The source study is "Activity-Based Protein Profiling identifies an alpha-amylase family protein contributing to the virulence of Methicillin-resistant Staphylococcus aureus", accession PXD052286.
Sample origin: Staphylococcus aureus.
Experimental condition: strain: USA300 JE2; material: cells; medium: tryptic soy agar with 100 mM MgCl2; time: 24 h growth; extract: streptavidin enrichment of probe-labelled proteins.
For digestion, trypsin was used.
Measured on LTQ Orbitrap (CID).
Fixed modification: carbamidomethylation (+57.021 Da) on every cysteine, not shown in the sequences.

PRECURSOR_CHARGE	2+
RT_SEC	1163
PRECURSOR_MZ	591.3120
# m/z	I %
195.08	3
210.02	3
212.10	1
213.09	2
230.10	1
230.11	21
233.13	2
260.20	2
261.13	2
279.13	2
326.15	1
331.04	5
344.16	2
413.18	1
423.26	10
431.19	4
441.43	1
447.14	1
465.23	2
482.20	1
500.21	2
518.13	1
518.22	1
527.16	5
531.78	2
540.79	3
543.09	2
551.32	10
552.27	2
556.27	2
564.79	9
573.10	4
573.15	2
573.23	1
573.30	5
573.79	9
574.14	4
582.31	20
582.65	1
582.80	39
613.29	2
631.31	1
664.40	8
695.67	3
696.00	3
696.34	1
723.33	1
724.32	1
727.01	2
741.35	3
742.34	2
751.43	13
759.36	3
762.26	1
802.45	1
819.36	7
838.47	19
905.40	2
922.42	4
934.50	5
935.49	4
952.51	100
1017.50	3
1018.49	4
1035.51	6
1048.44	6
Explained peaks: 952.51 [y8], 582.80 [prec-NH3^2], 230.11 [b2], 582.31 [prec-H2O^2], 838.47 [y7], 751.43 [y6], 551.32 [y4], 423.26 [y3], 664.40 [y5], 1035.51 [b9], 934.50 [y8-H2O], 922.42 [b8], 431.19 [b4], 935.49 [y8-NH3], 1018.49 [b9-NH3], 741.35 [b7-H2O], 759.36 [b7], 1017.50 [b9-H2O], 540.79 [y9^2], 613.29 [b6-H2O], 531.78 [y9-H2O^2], 260.20 [y2], 344.16 [b3], 905.40 [b8-NH3], 213.09 [b2-NH3], 500.21 [b5-H2O], 742.34 [b7-NH3], 212.10 [b2-H2O], 631.31 [b6], 413.18 [b4-H2O], 518.22 [b5], 326.15 [b3-H2O]
First choice: TQNSSIQYLK
Reliability: 0.99
Runners-up: none in contention
Modifications: none
Theoretical neutral mass: 1180.6088 Da
Matched intensity: 75%
Bond coverage: 9 of 9
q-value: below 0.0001
Organism: Staphylococcus aureus
Measured neutral mass: 1180.609 Da
Order taken from the database: none